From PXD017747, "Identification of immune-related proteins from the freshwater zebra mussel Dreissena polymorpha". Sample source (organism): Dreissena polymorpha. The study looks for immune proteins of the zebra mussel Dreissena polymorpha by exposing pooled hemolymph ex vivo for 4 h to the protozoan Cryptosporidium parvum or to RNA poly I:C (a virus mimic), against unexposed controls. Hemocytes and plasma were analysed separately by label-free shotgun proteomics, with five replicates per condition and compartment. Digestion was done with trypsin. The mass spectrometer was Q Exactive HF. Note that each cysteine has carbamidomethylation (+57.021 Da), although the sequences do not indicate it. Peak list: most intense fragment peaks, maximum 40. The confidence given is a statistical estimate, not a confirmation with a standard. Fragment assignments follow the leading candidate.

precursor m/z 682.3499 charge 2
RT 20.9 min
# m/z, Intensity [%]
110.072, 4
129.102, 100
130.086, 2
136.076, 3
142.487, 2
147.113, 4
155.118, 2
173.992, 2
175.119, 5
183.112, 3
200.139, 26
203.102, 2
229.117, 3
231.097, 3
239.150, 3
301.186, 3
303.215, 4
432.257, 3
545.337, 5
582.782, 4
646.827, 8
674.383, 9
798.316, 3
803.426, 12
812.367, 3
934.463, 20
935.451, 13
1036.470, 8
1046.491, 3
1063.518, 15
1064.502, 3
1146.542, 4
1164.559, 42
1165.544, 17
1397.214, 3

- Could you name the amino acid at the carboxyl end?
  K, that is, lysine.

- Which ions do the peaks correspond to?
  147.113 y1 +K, 303.215 y2 +R, 432.257 y3 +E, 545.337 y4 +L, 674.383 y5 +E, 803.426 y6 +E, 934.463 y7 +M, 1063.518 y8 +E, 1164.559 y9 +T, 582.782 y9(2+), 646.827 y10(2+) +K, 200.139 b2 +AK, 301.186 b3 +T, 129.102 y1-H2O, 130.086 y1-NH3, 1046.491 y8-NH3, 1146.542 y9-H2O, 183.112 b2-NH3, 203.102 int TE-CO, 231.097 int TE

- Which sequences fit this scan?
  AKTEMEELERK
How sure: near certain, 99%

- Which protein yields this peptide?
  Myosin motor domain-containing protein (DPMN_026642, A0A9D4RDQ0), residues 764 to 774.

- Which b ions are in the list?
  b2 and b3.